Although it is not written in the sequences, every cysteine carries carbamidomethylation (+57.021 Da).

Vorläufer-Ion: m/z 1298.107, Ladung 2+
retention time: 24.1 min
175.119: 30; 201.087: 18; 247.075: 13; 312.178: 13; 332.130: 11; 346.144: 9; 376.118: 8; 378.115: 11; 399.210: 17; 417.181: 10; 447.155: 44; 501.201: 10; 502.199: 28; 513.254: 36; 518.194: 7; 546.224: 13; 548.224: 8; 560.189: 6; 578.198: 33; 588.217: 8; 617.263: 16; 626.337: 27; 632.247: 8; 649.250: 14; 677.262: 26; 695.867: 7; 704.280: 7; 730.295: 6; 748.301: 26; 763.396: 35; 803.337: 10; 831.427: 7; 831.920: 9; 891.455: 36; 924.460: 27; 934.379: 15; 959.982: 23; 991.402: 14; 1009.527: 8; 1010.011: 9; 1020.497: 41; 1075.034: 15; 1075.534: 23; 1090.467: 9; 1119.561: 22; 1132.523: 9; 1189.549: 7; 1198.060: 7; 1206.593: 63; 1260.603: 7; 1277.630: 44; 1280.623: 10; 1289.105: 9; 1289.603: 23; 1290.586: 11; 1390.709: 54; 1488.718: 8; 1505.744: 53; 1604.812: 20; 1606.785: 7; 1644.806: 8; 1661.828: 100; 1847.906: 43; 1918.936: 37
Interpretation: AEMDMVAWGVDLASVEQHINSHR (secure)
PTMs: none
Formula: C110H171N33O36S2
Theoretical neutral mass: 2594.2006 Da
Matched intensity: 85%
Order taken from the database: A1-E2
Fragment matches: [(175.119, "y1"), (312.178, "y2"), (399.210, "y3"), (513.254, "y4"), (626.337, "y5"), (763.396, "y6"), (891.455, "y7"), (1020.497, "y8"), (1119.561, "y9"), (1206.593, "y10"), (1277.630, "y11"), (1390.709, "y12"), (695.867, "y12++"), (1505.744, "y13"), (1604.812, "y14"), (1661.828, "y15"), (831.427, "y15++"), (1847.906, "y16"), (924.460, "y16++"), (1918.936, "y17"), (959.982, "y17++"), (1009.527, "y18++"), (1075.034, "y19++"), (1198.060, "y21++"), (201.087, "b2"), (332.130, "b3"), (447.155, "b4"), (578.198, "b5"), (677.262, "b6"), (748.301, "b7"), (934.379, "b8"), (991.402, "b9"), (1090.467, "b10"), (1260.603, "y11-NH3"), (1488.718, "y13-NH3"), (1644.806, "y15-NH3"), (560.189, "b5-H2O"), (730.295, "b7-H2O"), (1289.105, "parent-H2O++"), (1289.603, "parent-NH3++"), (247.075, "int MD"), (346.144, "int DMV"), (376.118, "int EMD"), (378.115, "int MDM"), (417.181, "int DMVA"), (1075.534, "y19++ isotope")]

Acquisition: The digest was prepared with trypsin. The instrument used was Q Exactive.